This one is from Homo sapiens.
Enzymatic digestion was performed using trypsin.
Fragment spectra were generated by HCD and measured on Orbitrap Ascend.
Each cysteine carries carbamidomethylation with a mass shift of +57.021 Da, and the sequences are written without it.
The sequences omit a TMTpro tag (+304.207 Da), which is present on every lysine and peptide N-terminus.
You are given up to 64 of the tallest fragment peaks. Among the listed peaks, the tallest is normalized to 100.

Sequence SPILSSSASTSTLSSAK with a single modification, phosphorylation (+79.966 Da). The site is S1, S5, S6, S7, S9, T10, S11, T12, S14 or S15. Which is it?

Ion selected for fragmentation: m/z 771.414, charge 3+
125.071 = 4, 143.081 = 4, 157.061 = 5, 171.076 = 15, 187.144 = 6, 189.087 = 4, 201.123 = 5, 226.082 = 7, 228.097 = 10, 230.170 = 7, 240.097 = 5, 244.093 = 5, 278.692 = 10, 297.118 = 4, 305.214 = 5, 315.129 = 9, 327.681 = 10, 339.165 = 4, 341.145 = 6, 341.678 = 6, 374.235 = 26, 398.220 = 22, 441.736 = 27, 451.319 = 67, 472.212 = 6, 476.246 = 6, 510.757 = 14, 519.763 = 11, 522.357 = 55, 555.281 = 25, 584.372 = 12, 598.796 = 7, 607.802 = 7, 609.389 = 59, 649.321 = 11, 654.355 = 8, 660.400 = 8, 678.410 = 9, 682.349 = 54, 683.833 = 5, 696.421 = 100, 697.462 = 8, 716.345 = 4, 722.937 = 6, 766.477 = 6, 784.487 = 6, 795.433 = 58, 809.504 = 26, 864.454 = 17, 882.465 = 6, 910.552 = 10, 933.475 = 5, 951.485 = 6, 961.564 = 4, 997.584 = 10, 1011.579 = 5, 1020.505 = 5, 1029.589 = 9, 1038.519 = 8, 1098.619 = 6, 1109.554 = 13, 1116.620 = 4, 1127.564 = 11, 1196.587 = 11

The modification is placed on S1, which gives S[+79.9663]PILSSSASTSTLSSAK. Ion evidence (b1 at 472.212, b3 at 682.349 and b4 at 795.433) fits S1, not S5. b3 at 682.349, b4 at 795.433 and b5 at 882.465 can be explained by S1 but not by S6. Modification at S1 explains b3 at 682.349, b4 at 795.433 and b5 at 882.465; modification at S7 does not.

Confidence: firm
Peak assignments: 451.319 (y1), 522.357 (y2), 609.389 (y3), 696.421 (y4), 809.504 (y5), 910.552 (y6), 997.584 (y7), 472.212 (b1), 682.349 (b3), 795.433 (b4), 882.465 (b5), 1127.564 (b8), 678.410 (y4-H2O), 584.372 (b3-H3PO4), 697.462 (b4-H3PO4), 784.487 (b5-H3PO4), 864.454 (b5-H2O), 951.485 (b6-H2O), 1038.519 (b7-H2O), 1029.589 (b8-H3PO4), 1109.554 (b8-H2O), 1116.620 (b9-H3PO4), 1196.587 (b9-H2O), 654.355 (a3), 171.076 (internal-ST-H2O), 189.087 (internal-ST), 201.123 (internal-LS), 305.214 (whole tag)